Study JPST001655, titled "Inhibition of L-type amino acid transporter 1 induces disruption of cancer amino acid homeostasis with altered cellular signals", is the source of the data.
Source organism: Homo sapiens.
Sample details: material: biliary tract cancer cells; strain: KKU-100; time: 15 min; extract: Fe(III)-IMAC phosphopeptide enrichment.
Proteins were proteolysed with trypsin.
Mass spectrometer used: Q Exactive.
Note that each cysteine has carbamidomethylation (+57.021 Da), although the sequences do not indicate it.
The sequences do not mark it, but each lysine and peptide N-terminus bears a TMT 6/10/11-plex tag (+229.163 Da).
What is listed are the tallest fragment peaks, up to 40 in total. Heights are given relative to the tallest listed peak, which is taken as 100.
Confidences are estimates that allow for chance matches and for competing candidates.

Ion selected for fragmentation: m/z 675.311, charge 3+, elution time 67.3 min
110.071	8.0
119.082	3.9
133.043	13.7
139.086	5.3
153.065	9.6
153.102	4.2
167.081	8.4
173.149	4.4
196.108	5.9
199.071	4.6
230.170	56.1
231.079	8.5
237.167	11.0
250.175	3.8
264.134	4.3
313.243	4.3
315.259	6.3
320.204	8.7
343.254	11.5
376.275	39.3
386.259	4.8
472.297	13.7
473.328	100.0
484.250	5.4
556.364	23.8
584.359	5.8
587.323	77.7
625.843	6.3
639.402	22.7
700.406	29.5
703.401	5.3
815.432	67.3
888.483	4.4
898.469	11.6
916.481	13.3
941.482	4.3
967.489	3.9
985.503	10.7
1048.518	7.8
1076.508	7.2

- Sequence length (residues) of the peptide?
  Its length is 12 residues.

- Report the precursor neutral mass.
  Taking the proton mass 1.00728 off the m/z and then multiplying by 3 gives 2022.911 Da.

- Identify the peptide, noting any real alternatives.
  LEDLDTCM[Oxidation]M[Oxidation]T[Phospho]PK
Match confidence: high, 99%
Close rivals: none

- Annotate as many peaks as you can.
  376.275 [y1+], 473.328 [y2+], 237.167 [y2++], 343.254 [b1+], 472.297 [b2+], 587.323 [b3+], 700.406 [b4+], 815.432 [b5+], 916.481 [b6+], 1076.508 [b7+], 556.364 [y3-H3PO4+], 703.401 [y4-H3PO4+], 898.469 [b6-H2O+], 315.259 [a1+], 888.483 [a6+], 1048.518 [a7+], 133.043 [imm(C(cam))], 230.170 [tag ion]

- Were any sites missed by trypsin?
  No site was missed.